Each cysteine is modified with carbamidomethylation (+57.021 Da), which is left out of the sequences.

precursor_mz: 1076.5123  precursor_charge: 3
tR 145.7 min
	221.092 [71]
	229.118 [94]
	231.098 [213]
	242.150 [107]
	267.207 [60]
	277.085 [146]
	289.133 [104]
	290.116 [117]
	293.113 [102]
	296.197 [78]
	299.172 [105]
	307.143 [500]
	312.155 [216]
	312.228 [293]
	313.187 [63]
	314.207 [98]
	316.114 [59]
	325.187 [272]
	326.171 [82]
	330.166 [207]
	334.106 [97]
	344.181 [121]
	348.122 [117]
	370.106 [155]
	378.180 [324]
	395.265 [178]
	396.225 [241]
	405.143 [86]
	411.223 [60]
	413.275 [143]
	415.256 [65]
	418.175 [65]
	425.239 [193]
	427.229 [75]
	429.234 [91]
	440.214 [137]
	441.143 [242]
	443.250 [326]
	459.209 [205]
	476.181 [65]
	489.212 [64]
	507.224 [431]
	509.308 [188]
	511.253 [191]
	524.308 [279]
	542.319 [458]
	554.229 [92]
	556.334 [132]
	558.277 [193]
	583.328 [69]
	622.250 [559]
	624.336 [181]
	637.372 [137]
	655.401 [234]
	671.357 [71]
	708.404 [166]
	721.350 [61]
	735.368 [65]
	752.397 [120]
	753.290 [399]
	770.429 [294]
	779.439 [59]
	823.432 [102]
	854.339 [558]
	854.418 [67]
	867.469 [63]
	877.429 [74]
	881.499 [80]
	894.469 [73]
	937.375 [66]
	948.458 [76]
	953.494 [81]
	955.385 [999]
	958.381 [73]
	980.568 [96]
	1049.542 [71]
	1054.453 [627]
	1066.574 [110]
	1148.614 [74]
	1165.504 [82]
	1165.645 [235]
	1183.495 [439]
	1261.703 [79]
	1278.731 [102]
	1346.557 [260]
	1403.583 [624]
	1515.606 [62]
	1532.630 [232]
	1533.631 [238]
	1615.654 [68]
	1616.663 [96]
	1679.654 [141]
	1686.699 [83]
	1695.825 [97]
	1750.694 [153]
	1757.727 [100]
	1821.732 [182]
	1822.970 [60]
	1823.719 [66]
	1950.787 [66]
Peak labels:
mz,ion
221.092,int(GY)
229.118,int(ID)
231.098,int(TE)
242.150,int(LQ)
277.085,int(M(ox)E)
289.133,y2-H2O
290.116,y2-NH3
293.113,int(YE)
296.197,int(IVT-H2O)
299.172,int(INA)
307.143,y2
312.155,int(VTE-H2O)
312.228,b3
313.187,int(ALQ)
314.207,int(IVT)
316.114,int(DEA)
325.187,int(PIN)
326.171,int(IDP)
330.166,int(VTE)
334.106,int(M(ox)EG)
344.181,int(TEI)
348.122,int(AM(ox)E)
378.180,y3
395.265,b4-H2O
396.225,int(PINA)
405.143,int(AM(ox)EG)
413.275,b4
418.175,int(QAAM(ox))
427.229,int(NALQ)
440.214,int(DPIN)
443.250,int(IVTE)
459.209,int(TEID)
489.212,y4-H2O
507.224,y4
509.308,int(PINAL)
524.308,b5-H2O
542.319,b5
622.250,y5
655.401,b6
753.290,y6
770.429,b7
854.339,y7
937.375,y8-H2O
955.385,y8
980.568,b9
1054.453,y9
1148.614,b11-NH3
1165.645,b11
1183.495,y10
1261.703,b12-NH3
1278.731,b12
1346.557,y11
1403.583,y12
1515.606,y13-NH3
1532.630,y13
1533.631,y13 iso1
1615.654,y14-CH4SO
1616.663,y14-CH4SO iso1
1679.654,y14
1686.699,y15-CH4SO
1750.694,y15
1757.727,y16-CH4SO
1821.732,y16
Peptide matches:
1) VIVTEIDPINALQAAM(ox)EGYEVTTMDEACK (very high)
Mods: oxidation on M16 | Calculated mass: 3226.5084 Da | Mass error: +2.1 ppm | Backbone bonds with an ion: 23 of 28 | Protein: adenosylhomocysteinase (ahcy, A0A8C4ESD6) | Protein's organism: Dicentrarchus labrax | Measured neutral mass: 3226.515 Da | Order taken from the database: V1-V3, P8-I9, N10-A11, C28-K29

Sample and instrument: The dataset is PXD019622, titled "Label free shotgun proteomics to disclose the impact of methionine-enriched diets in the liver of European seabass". Material from Dicentrarchus labrax was analysed. Sample conditions: material: liver; time: 85 days of feeding. Enzyme: trypsin. Mass spectrometer used: Q Exactive.